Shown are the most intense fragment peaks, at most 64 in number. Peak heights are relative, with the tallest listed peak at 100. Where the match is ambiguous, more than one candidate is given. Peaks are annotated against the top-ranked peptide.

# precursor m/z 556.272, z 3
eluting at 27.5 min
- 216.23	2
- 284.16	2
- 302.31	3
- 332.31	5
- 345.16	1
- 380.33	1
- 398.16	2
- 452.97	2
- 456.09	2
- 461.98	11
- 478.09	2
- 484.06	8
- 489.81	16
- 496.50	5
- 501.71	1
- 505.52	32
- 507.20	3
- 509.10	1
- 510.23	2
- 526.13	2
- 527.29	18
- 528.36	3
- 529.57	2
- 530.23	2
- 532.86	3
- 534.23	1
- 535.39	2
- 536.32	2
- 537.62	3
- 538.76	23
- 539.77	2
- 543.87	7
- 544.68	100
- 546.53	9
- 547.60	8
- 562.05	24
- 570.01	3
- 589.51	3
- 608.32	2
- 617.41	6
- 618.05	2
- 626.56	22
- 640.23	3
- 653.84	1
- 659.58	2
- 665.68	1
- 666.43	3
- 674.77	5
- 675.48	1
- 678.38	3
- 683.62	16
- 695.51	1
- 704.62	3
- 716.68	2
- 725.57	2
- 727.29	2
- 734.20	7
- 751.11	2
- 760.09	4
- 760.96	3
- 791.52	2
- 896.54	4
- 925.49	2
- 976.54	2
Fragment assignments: 284.16: b3-H2O, 332.31: y3, 398.16: b4-H2O, 461.98: y8 2+, 489.81: y13 3+, 505.52: y9 2+, 527.29: b5-H2O, 528.36: b5-H2O iso1, 532.86: b10 2+, 562.05: y10 2+, 626.56: y11 2+, 640.23: b6-H2O, 683.62: y12 2+, 727.29: b7-H2O
Best match: EATNELSGFDRDGKK
Est. probability: 0.99
Formula: C69H111N21O27
Calculated mass: 1665.7958 Da
Backbone bonds with an ion: 8 of 14
Residues the ladder does not order: E1-A2, G8-D10, R11-D12, G13-K15

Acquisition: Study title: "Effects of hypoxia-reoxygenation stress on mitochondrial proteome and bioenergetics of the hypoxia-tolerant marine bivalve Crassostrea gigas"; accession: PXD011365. This sample is of Magallana gigas origin. Recorded for this sample: material: gill mitochondria. The protease used was trypsin. Fragmentation used: CID. Low-resolution MS/MS; allow 0.5 m/z on fragment masses.